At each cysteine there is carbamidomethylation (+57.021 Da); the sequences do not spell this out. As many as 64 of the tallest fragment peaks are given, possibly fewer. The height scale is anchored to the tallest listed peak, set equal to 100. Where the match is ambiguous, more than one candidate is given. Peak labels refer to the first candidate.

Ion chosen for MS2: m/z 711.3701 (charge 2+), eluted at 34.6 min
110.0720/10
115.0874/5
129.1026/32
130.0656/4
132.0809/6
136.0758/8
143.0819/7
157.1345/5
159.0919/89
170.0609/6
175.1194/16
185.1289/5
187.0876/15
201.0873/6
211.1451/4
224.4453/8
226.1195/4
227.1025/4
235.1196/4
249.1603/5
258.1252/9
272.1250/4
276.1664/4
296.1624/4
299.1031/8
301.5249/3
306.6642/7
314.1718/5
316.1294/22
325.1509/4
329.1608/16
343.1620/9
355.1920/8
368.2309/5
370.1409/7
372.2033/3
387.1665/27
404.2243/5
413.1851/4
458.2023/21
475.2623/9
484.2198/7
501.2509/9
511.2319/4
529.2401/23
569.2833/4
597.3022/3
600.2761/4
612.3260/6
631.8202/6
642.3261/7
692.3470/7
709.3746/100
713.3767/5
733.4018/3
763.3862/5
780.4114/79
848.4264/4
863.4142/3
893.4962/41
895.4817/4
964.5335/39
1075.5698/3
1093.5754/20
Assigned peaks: [(709.3746, "y6"), (159.0919, "imm. W"), (780.4114, "y7"), (893.4962, "y8"), (964.5335, "y9"), (387.1665, "int AWE"), (529.2401, "b5"), (316.1294, "int WE"), (458.2023, "b4"), (1093.5754, "y10"), (329.1608, "b3"), (175.1194, "y1"), (110.0720, "imm. H"), (258.1252, "int AW"), (475.2623, "y4"), (355.1920, "y6++"), (642.3261, "b6"), (692.3470, "y6-NH3"), (143.0819, "b2"), (201.0873, "int EA"), (631.8202, "y11-NH3++"), (612.3260, "y5"), (185.1289, "int AI"), (115.0874, "a2"), (763.3862, "y7-NH3"), (404.2243, "y3"), (314.1718, "int EAI"), (157.1345, "int AI-CO"), (511.2319, "b5-H2O"), (296.1624, "int EAI-H2O"), (235.1196, "int PH"), (276.1664, "y2"), (1075.5698, "y10-H2O")]
Hits:
1. AAWEAIAPHAQTR	99%
Molecular formula: C63H96N20O18; Calculated mass: 1420.7211 Da; Mass error: +3.2 ppm; Matched intensity: 76%; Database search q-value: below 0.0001; From protein: Glutamate--tRNA ligase (gltX, A0ABY6IC94); Position in protein: 364-376; Organism: Streptomyces peucetius; Measured neutral mass: 1420.726 Da

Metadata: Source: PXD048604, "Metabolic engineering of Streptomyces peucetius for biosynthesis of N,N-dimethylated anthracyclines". The sample is from Streptomyces peucetius subsp. caesius. Proteins were cut into peptides with trypsin. For these measurements the instrument was Q Exactive HF and fragmentation was done by HCD.